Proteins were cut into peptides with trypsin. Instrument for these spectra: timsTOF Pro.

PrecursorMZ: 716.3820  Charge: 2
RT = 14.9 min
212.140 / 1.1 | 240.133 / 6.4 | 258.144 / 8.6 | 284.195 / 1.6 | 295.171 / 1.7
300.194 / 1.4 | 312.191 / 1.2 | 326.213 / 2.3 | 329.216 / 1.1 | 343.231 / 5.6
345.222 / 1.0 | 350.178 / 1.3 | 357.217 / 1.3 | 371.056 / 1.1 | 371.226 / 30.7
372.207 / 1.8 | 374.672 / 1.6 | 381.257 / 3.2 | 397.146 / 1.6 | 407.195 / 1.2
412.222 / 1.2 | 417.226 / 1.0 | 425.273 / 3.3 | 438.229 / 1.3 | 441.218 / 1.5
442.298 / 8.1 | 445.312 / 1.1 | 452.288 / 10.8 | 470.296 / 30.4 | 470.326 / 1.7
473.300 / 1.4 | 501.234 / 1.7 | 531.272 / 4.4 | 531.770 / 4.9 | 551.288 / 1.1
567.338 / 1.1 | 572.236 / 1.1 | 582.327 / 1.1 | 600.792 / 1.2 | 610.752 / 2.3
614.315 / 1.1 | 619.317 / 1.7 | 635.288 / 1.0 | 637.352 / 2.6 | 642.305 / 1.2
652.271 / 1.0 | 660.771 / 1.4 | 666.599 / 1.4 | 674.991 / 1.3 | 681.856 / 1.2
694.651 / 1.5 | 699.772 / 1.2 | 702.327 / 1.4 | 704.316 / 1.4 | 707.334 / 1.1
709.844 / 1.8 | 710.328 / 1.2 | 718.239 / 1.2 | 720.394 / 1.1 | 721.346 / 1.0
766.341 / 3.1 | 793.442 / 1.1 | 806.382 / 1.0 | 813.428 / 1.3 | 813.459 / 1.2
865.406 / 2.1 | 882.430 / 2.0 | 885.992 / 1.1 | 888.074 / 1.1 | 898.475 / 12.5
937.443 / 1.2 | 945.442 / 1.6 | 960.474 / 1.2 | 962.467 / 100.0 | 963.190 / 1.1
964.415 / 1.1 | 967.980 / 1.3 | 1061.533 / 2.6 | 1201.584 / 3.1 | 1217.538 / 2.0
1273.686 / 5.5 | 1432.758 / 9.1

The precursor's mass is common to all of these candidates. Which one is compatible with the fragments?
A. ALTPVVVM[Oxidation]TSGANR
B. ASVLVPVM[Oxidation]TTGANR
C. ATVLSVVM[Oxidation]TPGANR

The answer is B, ASVLVPVM[Oxidation]TTGANR.

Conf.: 99%
Peak labels: 417.226 [y4] | 619.317 [y6] | 766.341 [y7] | 865.406 [y8] | 962.467 [y9] | 1061.533 [y10] | 531.272 [y10^2+] | 1273.686 [y12] | 637.352 [y12^2+] | 258.144 [b3] | 371.226 [b4] | 470.296 [b5] | 813.459 [b8] | 501.234 [y5-NH3] | 374.672 [y7-H2O^2+] | 898.475 [y9-CH4SO] | 945.442 [y9-NH3] | 240.133 [b3-H2O] | 452.288 [b5-H2O] | 343.231 [a4] | 442.298 [a5] | 531.770 [y10^2+ M+1]